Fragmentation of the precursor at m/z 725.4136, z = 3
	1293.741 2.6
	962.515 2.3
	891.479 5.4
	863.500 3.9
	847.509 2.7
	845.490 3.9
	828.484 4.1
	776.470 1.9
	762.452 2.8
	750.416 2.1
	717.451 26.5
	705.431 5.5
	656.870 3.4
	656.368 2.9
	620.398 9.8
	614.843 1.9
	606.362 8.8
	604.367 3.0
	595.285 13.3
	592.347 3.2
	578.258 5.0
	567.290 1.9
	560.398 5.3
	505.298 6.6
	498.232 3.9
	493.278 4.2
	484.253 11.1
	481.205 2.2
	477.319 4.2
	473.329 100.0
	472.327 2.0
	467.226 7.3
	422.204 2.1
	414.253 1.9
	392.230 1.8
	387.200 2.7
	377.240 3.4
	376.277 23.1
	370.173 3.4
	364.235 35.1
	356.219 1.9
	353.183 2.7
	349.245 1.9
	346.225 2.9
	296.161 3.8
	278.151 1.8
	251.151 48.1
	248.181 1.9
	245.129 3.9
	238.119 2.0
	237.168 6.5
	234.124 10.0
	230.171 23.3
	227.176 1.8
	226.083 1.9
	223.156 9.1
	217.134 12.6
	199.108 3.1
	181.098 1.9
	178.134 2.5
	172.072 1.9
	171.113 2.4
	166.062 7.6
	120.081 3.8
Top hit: LHIIEVGTPPTGNQPFPK[+229.1629], 99%
Modifications: a TMT 6/10/11-plex tag on K18
Molecular formula: C98[13C]4H161N24[15N]O27
Monoisotopic mass: 2173.2098 Da
Precursor mass error: +4.2 ppm
Bond coverage: 11 of 17
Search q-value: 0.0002
Order taken from the database: L1-H2, P9-Q14
Marked peaks: y1 at 376.277, y2 at 473.329, y2^2 at 237.168, y3 at 620.398, y4 at 717.451, y10^2 at 656.368, b2 at 251.151, b3 at 364.235, b4 at 477.319, b5 at 606.362, b6 at 705.431, b7 at 762.452, b8 at 863.500, y5-17 at 828.484, b3-18 at 346.225, b8-18 at 845.490, a2 at 223.156, int TP-28 at 171.113, int GN at 172.072, int TP-18 at 181.098, int TP at 199.108, int PF-28 at 217.134, int II at 227.176, int PF at 245.129, int TPP-18 at 278.151, int TPP at 296.161, int GTPP at 353.183, int IIE at 356.219, int PTGN at 370.173, int PPTGN at 467.226, int HIIE at 493.278, int PTGNQ at 498.232, int PPTGNQ at 595.285, imm. F at 120.081, intact tag at 230.171, y10^2 isotope at 656.870

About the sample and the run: The sample material stems from Mus musculus. Sample details: material: spinal cord, Triton X-100 insoluble fraction; extract: 0.5% Triton X-100 insoluble fraction. Protein digestion was performed with trypsin. Instrument used: Orbitrap Fusion Lumos.